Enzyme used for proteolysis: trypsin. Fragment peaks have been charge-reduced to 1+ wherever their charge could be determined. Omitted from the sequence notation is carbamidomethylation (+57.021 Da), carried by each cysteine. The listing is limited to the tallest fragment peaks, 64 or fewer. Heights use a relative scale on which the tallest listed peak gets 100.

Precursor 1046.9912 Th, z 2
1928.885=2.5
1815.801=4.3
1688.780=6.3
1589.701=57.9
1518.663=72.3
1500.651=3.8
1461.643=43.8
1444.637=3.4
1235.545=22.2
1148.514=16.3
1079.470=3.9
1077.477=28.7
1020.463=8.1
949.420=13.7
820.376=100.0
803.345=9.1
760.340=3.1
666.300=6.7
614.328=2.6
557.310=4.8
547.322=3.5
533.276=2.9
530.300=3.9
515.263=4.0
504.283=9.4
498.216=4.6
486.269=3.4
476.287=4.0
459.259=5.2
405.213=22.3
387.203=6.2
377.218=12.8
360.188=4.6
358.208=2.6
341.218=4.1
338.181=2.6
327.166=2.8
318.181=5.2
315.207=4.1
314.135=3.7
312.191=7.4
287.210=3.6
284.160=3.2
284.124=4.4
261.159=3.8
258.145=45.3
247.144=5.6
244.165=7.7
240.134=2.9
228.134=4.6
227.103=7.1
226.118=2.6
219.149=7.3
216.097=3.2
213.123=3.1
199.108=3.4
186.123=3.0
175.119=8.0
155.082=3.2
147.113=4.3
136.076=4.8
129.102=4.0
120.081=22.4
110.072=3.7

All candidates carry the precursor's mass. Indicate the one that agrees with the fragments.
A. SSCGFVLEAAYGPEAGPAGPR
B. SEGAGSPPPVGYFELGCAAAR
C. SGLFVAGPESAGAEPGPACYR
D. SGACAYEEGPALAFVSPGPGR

C, which is SGLFVAGPESAGAEPGPACYR.

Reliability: 0.99
Ions assigned:
120.081	imm(F)
136.076	imm(Y)
155.082	int GP
175.119	y1
199.108	int PE-CO
216.097	int SAG
219.149	int FV-CO
226.118	int AGP
227.103	int PE
228.134	int VAG
240.134	b3-H2O
247.144	int FV
258.145	b3
261.159	int LF
284.124	int GPE
314.135	int PES
318.181	int GLF
338.181	y2
377.218	a4
387.203	b4-H2O
405.213	b4
476.287	a5
486.269	b5-H2O
498.216	y3
504.283	b5
557.310	b6-H2O
614.328	b7-H2O
666.300	y5
803.345	y7-NH3
820.376	y7
949.420	y8
1020.463	y9
1077.477	y10
1148.514	y11
1235.545	y12
1461.643	y14
1500.651	y15-H2O
1518.663	y15
1589.701	y16
1688.780	y17